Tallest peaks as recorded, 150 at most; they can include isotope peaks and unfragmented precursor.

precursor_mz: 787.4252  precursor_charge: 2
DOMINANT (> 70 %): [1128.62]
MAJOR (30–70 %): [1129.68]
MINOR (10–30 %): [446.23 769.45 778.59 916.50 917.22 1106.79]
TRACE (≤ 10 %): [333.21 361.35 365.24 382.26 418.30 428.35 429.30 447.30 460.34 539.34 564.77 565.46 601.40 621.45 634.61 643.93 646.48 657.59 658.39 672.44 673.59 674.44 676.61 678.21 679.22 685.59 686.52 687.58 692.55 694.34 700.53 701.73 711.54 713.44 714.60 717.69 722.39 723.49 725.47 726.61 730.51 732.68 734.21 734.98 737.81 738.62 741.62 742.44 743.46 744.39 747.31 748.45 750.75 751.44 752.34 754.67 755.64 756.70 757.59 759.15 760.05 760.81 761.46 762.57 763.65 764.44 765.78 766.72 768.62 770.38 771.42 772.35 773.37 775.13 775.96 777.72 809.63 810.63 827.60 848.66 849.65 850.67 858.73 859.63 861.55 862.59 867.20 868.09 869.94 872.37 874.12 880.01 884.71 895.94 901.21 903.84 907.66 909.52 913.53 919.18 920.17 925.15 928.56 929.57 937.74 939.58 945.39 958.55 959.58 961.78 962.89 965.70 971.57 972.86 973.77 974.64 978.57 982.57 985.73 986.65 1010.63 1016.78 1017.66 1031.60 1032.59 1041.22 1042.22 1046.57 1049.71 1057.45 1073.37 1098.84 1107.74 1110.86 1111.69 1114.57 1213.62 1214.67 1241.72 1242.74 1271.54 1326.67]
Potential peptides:
1. GM(ox)QLPGLNTWVLTK (0.99)
Formula: C71H116N18O20S
Mass error: +1.6 ppm
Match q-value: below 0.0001
Precursor neutral mass: 1572.836 Da
Order not fixed by the main ion series: G1-Q3, N8-T9, T13-K14
Fragment ions: b3 at 333.21 | y3 at 361.35 | a4 at 418.30 | b4-NH3 at 429.30 | b4 at 446.23 | b4 isotope at 447.30 | y4 at 460.34 | y5 at 646.48 | b7 at 713.44 | b7 isotope at 714.60 | precursor-H2O 2+ at 778.59 | y7 at 861.55 | y7 isotope at 862.59 | b9 at 928.56 | y8 at 974.64 | y9 at 1031.60 | y9 isotope at 1032.59 | y10 at 1128.62 | y10 isotope at 1129.68 | b11 at 1213.62 | b11 isotope at 1214.67 | y11 at 1241.72 | y11 isotope at 1242.74 | b12 at 1326.67

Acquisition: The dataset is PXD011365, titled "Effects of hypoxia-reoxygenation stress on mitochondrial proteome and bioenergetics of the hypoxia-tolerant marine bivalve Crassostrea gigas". Sample: Magallana gigas. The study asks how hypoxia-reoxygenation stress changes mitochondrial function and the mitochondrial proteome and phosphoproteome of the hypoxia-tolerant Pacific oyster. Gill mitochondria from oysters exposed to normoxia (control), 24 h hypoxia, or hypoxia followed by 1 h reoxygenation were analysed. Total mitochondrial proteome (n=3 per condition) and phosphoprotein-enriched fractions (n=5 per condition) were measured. Recorded for this sample: material: gill mitochondria; extract: phosphoprotein-enriched mitochondrial proteins. Digestion protease: trypsin. Fragment masses are of low resolution, good to about 0.5 m/z.